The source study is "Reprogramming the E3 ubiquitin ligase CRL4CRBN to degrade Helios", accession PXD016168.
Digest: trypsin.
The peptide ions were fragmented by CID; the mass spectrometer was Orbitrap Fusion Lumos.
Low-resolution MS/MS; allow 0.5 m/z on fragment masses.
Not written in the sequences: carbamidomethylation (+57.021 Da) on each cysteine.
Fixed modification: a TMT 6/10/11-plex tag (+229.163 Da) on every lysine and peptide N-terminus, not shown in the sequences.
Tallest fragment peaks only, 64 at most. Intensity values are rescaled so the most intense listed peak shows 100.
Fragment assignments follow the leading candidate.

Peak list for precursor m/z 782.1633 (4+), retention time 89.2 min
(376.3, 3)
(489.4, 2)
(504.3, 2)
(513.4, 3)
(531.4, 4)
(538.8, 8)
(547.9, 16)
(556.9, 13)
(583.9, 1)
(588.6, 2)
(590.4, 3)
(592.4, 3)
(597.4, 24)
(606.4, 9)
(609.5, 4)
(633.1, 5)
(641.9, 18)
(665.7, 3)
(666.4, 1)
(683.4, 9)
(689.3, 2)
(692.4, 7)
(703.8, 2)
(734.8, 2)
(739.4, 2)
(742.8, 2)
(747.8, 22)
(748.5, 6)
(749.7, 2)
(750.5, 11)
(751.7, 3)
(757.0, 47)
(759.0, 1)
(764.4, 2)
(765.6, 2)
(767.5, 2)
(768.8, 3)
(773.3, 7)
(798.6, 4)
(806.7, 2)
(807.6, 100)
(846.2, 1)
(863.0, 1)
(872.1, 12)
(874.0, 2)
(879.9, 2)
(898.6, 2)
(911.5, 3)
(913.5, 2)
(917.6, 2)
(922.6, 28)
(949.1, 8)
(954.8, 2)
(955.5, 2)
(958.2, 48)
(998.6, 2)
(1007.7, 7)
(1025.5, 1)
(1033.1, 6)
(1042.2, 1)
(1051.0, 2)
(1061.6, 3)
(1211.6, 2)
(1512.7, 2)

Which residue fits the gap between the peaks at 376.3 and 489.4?
Difference 113.1, in line with leucine or isoleucine (L/I) (residue mass 113.1).

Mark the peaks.
y12++	807.6
y15++	958.2
b13++	757.0
y14++	922.6
b10-H2O++	597.4
b13-H2O++	747.8
b11++	641.9
b9-H2O++	547.9
b9++	556.9
y13++	872.1
b12-H2O++ or b17-H2O+++	683.4
b10++	606.4
y12+++	538.8
y15-H2O++	949.1
b12++	692.4
y16++	1007.7
b17++	1033.1
y8++	531.4
y12-H2O++	798.6
b8++	513.4
y1	376.3
b7	911.5
y3	590.4
y8	1061.6
y17++	1051.0
y2	489.4
b16++	954.8
b13	1512.7

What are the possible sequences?
HIGDDGSNSVATEPWLRPGTSETLK
Confidence: almost certain
Runners-up: none found